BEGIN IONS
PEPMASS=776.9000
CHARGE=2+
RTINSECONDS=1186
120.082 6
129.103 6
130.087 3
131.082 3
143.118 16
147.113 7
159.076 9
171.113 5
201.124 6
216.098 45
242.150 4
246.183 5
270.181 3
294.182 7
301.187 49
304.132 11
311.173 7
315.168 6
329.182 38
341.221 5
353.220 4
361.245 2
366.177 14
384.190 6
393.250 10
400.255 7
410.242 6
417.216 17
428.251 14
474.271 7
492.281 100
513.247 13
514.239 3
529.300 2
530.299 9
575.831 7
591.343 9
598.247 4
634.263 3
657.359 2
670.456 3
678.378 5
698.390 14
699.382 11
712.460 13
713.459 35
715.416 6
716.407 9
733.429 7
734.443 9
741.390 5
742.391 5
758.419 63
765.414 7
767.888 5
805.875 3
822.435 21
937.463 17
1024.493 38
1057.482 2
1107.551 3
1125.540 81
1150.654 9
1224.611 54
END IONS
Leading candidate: SAGIVTSDGSSVPTFK - 0.99
Modified residues: none
Formula: C67H109N17O25
Mass error: +4.8 ppm
Matched intensity: 64%
From protein: Amidophosphoribosyltransferase (PPAT, Q06203)
Position in protein: 47-62
Taxon: Homo sapiens
Neutral mass: 1551.785 Da
Order not shown by the fragments: S1-A2, S11-V12, P13-T14
Marked peaks: 120.082 -> imm. F; 129.103 -> y1-18; 130.087 -> y1-17; 131.082 -> a2; 143.118 -> internal GI-28; 147.113 -> y1; 159.076 -> b2; 171.113 -> internal GI; 201.124 -> internal VT; 216.098 -> b3; 242.150 -> internal AGI; 270.181 -> internal GIV; 294.182 -> y2; 301.187 -> a4; 311.173 -> b4-18; 329.182 -> b4; 341.221 -> internal AGIV; 400.255 -> a5; 410.242 -> b5-18; 428.251 -> b5; 474.271 -> y4-18; 492.281 -> y4; 529.300 -> b6; 678.378 -> y6; 765.414 -> y7; 767.888 -> parent-18^2; 822.435 -> y8; 937.463 -> y9; 1024.493 -> y10; 1125.540 -> y11; 1224.611 -> y12

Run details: In terms of species, the sample is from Homo sapiens. Fragmentation was done with HCD.